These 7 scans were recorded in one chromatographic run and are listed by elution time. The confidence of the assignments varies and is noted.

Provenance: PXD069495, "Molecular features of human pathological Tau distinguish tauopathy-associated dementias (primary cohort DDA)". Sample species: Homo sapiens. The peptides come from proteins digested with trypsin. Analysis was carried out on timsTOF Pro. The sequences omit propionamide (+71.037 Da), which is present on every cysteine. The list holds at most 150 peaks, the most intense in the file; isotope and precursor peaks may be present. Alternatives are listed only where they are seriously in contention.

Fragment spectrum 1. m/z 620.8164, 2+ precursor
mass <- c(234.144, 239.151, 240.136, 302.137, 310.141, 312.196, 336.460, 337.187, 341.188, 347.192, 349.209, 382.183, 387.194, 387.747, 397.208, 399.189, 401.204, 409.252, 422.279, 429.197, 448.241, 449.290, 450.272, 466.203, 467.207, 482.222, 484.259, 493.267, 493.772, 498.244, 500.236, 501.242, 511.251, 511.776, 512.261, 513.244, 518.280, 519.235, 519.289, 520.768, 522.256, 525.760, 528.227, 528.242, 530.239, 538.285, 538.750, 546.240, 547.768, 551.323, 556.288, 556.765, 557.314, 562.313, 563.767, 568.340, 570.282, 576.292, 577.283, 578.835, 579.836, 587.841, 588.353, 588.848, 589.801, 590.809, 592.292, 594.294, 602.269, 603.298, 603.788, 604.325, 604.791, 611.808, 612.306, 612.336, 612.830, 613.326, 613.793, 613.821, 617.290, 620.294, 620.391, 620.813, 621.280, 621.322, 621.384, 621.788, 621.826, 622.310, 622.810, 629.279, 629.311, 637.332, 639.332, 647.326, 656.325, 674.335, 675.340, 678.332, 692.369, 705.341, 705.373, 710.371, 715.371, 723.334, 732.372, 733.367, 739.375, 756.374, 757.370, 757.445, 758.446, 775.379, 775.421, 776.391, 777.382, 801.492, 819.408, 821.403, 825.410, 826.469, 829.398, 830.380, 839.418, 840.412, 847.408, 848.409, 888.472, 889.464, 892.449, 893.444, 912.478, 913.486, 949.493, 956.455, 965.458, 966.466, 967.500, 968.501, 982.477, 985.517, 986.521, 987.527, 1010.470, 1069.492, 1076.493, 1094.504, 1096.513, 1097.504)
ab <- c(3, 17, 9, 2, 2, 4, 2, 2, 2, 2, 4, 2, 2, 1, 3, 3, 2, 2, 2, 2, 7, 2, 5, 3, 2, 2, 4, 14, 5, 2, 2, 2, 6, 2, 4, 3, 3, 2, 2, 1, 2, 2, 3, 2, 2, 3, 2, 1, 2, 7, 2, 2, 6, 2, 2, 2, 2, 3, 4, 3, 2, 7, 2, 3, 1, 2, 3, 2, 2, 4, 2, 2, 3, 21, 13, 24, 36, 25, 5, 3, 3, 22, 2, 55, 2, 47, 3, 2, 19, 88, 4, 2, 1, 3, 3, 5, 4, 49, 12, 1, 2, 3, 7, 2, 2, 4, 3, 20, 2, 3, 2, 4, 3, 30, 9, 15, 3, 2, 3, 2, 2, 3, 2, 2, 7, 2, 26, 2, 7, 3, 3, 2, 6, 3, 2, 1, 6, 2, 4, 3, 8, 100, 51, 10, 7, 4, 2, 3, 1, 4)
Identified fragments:
ion	m/z
y3-H2O	387.194
b4	466.203
y8-H2O^2	511.776
y8-NH3^2	512.261
y4	518.280
y8^2	520.768
b9-H2O^2	538.750
b9^2	547.768
y9^2	556.288
b5-H2O	576.292
b5-NH3	577.283
b5	594.294
prec-H2O^2	611.808
prec-H2O^2 M+1	612.306
prec^2	620.813
y5-H2O	629.311
y5	647.326
b6-H2O	705.341
b6	723.334
y6	775.421
b7-NH3	819.408
y7	912.478
y7 M+1	913.486
b8	965.458
b8 M+1	966.466
b9-H2O	1076.493
b9	1094.504
Sequence: EAQHKELEEK
Assignment confidence: highly likely, 85%

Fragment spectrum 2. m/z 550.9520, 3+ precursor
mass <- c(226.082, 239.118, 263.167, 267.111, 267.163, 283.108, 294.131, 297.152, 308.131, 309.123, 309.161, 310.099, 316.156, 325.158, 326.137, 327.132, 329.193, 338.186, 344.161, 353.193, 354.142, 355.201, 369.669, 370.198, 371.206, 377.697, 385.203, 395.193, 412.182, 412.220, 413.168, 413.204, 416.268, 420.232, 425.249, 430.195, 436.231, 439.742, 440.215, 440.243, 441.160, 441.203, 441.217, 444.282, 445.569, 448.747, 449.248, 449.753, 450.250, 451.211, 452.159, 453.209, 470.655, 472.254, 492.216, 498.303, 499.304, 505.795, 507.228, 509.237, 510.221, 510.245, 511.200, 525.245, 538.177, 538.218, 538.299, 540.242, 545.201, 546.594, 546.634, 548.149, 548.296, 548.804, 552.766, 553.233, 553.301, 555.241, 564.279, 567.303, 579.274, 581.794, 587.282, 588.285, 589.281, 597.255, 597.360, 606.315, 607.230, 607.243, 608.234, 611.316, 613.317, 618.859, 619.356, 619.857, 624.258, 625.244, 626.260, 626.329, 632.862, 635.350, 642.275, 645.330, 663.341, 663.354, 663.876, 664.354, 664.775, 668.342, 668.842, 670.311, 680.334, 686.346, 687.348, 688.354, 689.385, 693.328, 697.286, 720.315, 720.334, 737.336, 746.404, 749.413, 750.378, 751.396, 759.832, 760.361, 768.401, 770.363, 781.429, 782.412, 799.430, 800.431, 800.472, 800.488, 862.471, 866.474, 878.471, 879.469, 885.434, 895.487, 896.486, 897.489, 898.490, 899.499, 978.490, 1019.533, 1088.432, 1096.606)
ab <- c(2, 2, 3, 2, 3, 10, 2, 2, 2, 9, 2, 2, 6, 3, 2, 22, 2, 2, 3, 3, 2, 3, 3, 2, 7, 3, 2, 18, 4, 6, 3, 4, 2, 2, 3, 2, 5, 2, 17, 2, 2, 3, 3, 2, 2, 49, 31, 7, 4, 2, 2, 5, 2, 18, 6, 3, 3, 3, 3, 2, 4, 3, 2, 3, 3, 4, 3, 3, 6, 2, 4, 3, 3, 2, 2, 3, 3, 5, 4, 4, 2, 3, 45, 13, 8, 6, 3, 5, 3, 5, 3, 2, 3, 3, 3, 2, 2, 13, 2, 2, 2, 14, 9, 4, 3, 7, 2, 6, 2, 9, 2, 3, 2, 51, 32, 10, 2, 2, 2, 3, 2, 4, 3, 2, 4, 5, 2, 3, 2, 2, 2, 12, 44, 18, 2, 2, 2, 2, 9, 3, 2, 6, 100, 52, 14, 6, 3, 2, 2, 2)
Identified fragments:
ion	m/z
b3-H2O	309.123
b3-NH3	310.099
b3	327.132
y3-H2O	353.193
internal-DTH	354.142
y3	371.206
a4	412.220
internal-DSLP	413.204
internal-NLDS	430.195
y8-H2O^2	439.742
b4	440.215
y8-H2O^2 M+1	440.243
y8^2	448.747
y8^2 M+1	449.248
y8^2 M+2	449.753
internal-VDTH	453.209
y4	472.254
b5-NH3	538.218
b5	555.241
y5	587.282
y5 M+1	588.285
y11^2	606.315
b6-H2O	624.258
b6-NH3	625.244
b6	642.275
y6-H2O	668.342
y6	686.346
y6 M+1	687.348
y6 M+2	688.354
b7-H2O	737.336
y7-H2O	781.429
y7-NH3	782.412
y7	799.430
y7 M+1	800.431
y8-H2O	878.471
y8-H2O M+1	879.469
y8	896.486
y8 M+1	897.489
y8 M+2	898.490
y8 M+3	899.499
y10	1096.606
Sequence: [-18.0106]-ETNLDSLPLVDTHSK
Assignment confidence: more likely than not, 75%

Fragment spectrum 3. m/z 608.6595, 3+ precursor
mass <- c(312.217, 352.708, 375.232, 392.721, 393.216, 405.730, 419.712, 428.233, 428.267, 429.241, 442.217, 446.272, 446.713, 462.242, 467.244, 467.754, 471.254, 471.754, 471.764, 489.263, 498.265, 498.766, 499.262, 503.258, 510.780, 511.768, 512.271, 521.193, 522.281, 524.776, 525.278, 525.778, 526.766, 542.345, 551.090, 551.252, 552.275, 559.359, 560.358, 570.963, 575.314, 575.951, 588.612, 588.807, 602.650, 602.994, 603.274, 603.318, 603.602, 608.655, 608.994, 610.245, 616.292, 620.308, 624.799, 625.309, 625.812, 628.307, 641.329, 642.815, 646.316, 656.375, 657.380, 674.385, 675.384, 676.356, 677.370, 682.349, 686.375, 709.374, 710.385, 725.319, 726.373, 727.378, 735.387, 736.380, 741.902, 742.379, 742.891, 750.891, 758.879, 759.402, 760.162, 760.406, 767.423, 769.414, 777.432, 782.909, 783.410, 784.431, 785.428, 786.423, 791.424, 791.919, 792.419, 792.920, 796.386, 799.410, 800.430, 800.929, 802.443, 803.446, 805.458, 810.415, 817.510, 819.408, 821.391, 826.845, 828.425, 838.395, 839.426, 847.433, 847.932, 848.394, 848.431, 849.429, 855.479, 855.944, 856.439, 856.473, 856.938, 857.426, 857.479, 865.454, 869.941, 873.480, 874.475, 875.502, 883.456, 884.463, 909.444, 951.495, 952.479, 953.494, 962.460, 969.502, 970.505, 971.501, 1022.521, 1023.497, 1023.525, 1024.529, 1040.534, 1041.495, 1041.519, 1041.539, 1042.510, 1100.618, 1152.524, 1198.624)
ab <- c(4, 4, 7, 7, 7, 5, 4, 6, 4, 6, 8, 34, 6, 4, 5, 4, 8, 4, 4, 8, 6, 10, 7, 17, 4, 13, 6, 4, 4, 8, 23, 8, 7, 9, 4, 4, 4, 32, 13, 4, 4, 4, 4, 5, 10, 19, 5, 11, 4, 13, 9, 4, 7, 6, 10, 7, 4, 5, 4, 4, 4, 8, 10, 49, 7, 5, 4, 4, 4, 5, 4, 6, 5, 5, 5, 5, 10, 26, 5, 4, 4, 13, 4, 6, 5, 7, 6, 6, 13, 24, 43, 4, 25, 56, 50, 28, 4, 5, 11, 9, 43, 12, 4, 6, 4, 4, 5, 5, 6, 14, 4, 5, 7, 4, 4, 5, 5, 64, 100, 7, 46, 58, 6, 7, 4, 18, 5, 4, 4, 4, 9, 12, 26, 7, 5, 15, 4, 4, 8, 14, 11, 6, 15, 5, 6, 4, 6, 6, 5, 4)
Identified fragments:
ion	m/z
y3	375.232
y7-H2O^2	392.721
y7-NH3^2	393.216
b7^2	419.712
y8-H2O^2	428.233
y4-H2O	428.267
y4-NH3	429.241
y4	446.272
b8-H2O^2	467.244
b4	471.254
b9-NH3^2	503.258
b9^2	511.768
b9^2 M+1	512.271
y5	559.359
y5 M+1	560.358
y15^3	570.963
prec-H2O^3	602.650
prec-NH3^3	602.994
b11-NH3^2	624.799
y6-H2O	656.375
y6	674.385
y6 M+1	675.384
y12^2	677.370
y13^2	741.902
y14-NH3^2	782.909
y7-H2O	784.431
y7-NH3	785.428
y14^2	791.424
y7	802.443
y7 M+1	803.446
a7	810.415
b7-NH3	821.391
b7	838.395
y15-NH3^2	847.433
y15-NH3^2 M+1	847.932
y15-NH3^2 M+2	848.431
y8-H2O	855.479
y15^2	855.944
y8-NH3	856.439
y8	873.480
b8	951.495
b9	1022.521
y10	1100.618
Sequence: LEVERD[-18.0106]NLAQDLATVR
Assignment confidence: more likely than not, 65%
Not ruled out: LEVE[-18.0106]RDNLAQDLATVR, less likely, 10%

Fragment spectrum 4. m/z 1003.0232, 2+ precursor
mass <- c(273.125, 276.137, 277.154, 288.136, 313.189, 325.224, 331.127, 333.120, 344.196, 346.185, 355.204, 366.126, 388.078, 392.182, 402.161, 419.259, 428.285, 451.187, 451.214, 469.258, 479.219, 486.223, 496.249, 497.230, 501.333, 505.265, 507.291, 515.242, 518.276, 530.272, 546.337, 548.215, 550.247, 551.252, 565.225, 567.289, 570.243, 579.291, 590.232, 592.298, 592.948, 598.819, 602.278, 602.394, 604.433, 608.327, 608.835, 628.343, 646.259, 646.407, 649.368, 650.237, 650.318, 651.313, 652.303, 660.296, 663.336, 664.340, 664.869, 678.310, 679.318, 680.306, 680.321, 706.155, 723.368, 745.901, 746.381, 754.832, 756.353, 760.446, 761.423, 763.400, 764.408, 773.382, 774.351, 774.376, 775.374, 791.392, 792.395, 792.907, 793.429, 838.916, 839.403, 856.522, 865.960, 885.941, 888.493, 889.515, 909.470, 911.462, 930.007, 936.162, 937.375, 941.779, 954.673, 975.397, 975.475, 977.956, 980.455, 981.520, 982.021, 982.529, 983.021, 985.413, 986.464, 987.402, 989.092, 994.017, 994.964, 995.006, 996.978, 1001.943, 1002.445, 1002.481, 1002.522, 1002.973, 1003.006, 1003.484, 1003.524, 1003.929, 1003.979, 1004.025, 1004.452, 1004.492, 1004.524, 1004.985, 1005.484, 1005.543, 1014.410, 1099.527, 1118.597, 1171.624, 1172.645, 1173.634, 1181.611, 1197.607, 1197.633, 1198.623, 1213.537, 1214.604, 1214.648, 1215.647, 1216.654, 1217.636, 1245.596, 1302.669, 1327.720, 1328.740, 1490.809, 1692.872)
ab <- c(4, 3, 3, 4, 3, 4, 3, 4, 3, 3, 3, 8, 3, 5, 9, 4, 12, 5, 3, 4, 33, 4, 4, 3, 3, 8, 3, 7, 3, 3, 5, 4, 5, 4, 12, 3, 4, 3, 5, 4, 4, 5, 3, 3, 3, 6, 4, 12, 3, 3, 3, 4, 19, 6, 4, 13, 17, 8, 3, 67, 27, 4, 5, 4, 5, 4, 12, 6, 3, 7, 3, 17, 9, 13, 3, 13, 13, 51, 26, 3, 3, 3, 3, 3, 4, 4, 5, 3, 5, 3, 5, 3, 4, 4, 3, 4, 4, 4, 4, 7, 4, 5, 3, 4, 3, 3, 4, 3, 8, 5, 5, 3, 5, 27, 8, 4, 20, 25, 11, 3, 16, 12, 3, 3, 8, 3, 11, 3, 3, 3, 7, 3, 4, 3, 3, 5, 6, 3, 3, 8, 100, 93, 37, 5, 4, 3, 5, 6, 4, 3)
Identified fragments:
ion	m/z
internal-YI	277.154
b3	313.189
internal-QSD	331.127
internal-DYI	392.182
internal-AQSD	402.161
b5-H2O	497.230
b5	515.242
y4	546.337
y10-H2O^2	598.819
a6	650.318
b6-H2O	660.296
b6	678.310
b6 M+1	679.318
b6 M+2	680.321
y12^2	745.901
y6	760.446
a7	763.400
a7 M+1	764.408
b7-H2O	773.382
b7-NH3	774.376
b7	791.392
b7 M+1	792.395
y7	888.493
prec-H2O^2	994.017
b10-H2O	1099.527
y10-NH3	1197.633
y10	1214.648
y10 M+1	1215.647
y10 M+2	1216.654
b11	1245.596
y11	1327.720
y12	1490.809
y14	1692.872
Sequence: IAQSDYIPTQQDVLR[+0.9840]TR
Assignment confidence: less likely, 35%
Not ruled out: IAQSDYIPTQQDVLRTR[+0.9840], less likely, 5%

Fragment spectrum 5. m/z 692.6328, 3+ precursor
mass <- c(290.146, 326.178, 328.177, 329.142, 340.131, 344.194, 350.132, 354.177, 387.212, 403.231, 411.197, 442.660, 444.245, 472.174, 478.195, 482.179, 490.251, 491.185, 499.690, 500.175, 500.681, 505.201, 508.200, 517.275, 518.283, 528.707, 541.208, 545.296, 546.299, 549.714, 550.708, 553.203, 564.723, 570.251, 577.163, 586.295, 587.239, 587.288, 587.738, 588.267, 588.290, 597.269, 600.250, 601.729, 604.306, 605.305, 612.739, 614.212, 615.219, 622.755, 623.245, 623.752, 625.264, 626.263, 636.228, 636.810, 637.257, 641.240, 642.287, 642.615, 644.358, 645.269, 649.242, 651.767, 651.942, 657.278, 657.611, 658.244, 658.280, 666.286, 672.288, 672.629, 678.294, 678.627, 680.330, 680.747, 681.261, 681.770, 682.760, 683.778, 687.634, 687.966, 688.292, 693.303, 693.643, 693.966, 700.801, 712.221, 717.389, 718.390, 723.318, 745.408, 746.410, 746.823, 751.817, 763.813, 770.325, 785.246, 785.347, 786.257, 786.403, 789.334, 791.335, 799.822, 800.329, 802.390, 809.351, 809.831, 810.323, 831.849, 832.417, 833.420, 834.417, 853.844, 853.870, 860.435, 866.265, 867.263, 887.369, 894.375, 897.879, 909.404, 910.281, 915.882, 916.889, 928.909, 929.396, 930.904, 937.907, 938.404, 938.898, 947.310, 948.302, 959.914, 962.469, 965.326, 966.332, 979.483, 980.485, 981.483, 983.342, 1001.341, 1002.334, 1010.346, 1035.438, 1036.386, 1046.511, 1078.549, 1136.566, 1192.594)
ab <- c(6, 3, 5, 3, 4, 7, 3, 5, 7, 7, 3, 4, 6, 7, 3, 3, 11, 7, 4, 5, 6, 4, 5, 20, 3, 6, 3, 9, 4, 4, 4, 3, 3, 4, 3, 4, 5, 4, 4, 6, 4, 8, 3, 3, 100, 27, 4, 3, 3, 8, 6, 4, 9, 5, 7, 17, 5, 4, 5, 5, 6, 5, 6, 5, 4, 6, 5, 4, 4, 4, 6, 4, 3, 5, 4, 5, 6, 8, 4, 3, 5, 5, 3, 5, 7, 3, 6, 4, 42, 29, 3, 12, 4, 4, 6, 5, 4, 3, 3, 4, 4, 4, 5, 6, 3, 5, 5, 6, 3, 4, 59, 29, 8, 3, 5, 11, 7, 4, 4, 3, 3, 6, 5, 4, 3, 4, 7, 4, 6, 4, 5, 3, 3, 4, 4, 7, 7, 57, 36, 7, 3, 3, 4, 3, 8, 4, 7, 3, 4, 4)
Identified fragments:
ion	m/z
y2	290.146
b5-H2O	354.177
y3	403.231
y8^2	490.251
y4	517.275
y4 M+1	518.283
y5-H2O	586.295
y5-NH3	587.288
y5-NH3 M+1	588.290
y5	604.306
y5 M+1	605.305
b8	712.221
y6	717.389
y6 M+1	718.390
y7	832.417
y7 M+1	833.420
y7 M+2	834.417
y18^2	930.904
y8-NH3	962.469
y8	979.483
y8 M+1	980.485
y8 M+2	981.483
y9	1078.549
y11	1192.594
Sequence: GTGGVDTAATGGVFDISNLDR plus an iron(III) ion in place of three protons (+52.911 Da), site not determined
Assignment confidence: highly likely, 90%

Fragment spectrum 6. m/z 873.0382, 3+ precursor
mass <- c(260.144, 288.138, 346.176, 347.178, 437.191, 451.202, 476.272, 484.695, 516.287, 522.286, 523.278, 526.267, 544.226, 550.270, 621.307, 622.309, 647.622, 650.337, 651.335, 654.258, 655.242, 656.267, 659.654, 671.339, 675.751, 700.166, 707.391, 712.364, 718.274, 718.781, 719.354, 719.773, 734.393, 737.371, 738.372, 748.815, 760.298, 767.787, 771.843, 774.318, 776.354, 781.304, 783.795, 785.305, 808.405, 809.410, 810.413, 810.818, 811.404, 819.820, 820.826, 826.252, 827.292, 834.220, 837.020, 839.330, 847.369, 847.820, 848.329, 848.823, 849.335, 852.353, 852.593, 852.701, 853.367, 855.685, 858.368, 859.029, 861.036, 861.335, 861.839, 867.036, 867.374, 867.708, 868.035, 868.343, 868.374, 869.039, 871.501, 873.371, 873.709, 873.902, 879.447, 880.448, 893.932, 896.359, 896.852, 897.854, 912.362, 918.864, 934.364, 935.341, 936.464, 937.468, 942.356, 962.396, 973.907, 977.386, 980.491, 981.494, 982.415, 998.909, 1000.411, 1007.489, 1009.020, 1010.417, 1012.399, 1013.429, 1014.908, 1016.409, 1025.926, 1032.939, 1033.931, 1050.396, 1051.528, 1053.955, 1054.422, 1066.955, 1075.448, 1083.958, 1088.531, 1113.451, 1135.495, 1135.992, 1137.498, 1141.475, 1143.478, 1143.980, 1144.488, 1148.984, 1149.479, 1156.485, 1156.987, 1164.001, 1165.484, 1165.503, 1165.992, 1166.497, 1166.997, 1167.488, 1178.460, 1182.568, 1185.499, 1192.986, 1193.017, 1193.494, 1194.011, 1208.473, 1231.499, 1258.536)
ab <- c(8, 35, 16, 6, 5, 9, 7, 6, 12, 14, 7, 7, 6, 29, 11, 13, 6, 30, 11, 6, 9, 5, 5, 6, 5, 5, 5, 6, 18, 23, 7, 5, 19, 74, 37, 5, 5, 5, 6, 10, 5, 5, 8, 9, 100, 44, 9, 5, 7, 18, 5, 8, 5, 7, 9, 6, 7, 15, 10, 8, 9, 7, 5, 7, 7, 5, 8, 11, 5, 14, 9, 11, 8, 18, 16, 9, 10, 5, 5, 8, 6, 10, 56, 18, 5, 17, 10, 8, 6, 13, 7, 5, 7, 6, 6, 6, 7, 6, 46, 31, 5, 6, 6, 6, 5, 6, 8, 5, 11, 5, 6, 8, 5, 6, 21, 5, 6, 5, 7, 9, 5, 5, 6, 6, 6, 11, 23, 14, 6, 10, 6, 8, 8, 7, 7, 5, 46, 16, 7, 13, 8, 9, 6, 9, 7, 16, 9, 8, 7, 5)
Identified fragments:
ion	m/z
a2	260.144
b2	288.138
b3	451.202
y4	476.272
y11^2	526.267
b4	550.270
b5	621.307
y6	650.337
y6 M+1	651.335
y7-H2O	719.354
b6	734.393
y7	737.371
y7 M+1	738.372
y8	808.405
y8 M+1	809.410
y8 M+2	810.413
prec-H2O^3	867.036
prec-H2O^3 M+1	867.374
prec-H2O^3 M+2	867.708
prec-H2O^3 M+3	868.035
y9	879.447
y9 M+1	880.448
y17^2	942.356
y10	980.491
y10 M+1	981.494
y18^2	998.909
y11	1051.528
y20-NH3^2	1075.448
y20^2	1083.958
y21-H2O^2	1156.485
y21-H2O^2 M+1	1156.987
y21^2	1165.484
y12	1182.568
Sequence: LCYVALDFEQEMATAASSSSLEK with an iron(III) ion in place of three protons (+52.911 Da); the site is not settled
Assignment confidence: highly likely, 90%

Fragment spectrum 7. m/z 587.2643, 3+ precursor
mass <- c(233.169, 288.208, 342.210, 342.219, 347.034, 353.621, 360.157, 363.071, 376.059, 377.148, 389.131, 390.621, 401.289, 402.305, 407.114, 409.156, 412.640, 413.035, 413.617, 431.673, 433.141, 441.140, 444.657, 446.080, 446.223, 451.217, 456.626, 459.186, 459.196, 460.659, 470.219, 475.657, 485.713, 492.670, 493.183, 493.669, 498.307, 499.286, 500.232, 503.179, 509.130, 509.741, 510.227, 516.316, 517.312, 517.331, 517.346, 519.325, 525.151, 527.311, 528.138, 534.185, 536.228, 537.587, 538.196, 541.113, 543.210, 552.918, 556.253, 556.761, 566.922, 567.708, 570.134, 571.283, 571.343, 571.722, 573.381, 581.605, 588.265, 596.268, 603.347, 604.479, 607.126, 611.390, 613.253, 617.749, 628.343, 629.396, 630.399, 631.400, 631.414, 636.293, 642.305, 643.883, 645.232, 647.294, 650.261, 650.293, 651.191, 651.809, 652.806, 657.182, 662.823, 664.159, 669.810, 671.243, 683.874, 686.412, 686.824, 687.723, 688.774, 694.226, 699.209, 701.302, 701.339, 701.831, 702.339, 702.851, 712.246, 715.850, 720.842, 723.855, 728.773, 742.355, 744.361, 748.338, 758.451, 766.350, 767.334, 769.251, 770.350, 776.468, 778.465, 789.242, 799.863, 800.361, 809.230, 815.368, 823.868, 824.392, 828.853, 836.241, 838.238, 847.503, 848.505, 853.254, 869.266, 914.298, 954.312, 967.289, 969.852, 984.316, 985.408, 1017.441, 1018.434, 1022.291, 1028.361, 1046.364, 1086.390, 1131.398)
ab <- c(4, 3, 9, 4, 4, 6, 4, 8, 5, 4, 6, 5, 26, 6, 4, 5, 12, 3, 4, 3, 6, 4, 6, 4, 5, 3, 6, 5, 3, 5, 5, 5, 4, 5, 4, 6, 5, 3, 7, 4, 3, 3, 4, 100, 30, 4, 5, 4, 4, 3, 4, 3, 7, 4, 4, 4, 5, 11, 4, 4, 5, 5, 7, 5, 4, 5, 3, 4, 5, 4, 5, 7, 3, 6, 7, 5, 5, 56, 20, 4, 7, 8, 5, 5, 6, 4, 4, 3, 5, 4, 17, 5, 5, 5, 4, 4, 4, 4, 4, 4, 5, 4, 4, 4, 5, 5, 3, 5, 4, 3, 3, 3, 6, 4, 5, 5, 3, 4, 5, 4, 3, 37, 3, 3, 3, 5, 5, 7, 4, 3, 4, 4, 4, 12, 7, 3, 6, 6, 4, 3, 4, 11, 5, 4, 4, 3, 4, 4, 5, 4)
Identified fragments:
ion	m/z
y2	288.208
y3	401.289
y4-H2O	498.307
y4-NH3	499.286
y4	516.316
y9-NH3^2	556.253
y5-H2O	611.390
y5	629.396
y5 M+1	630.399
y5 M+2	631.400
y11^2	651.809
y12^2	701.339
y6-H2O	758.451
y6	776.468
y7	847.503
y7 M+1	848.505
b9-NH3	967.289
b9	984.316
b10	1131.398
Sequence: NDEVSSLDAFLDLIR + an iron(III) ion in place of three protons (+52.911 Da) (site open)
Assignment confidence: about even, 40%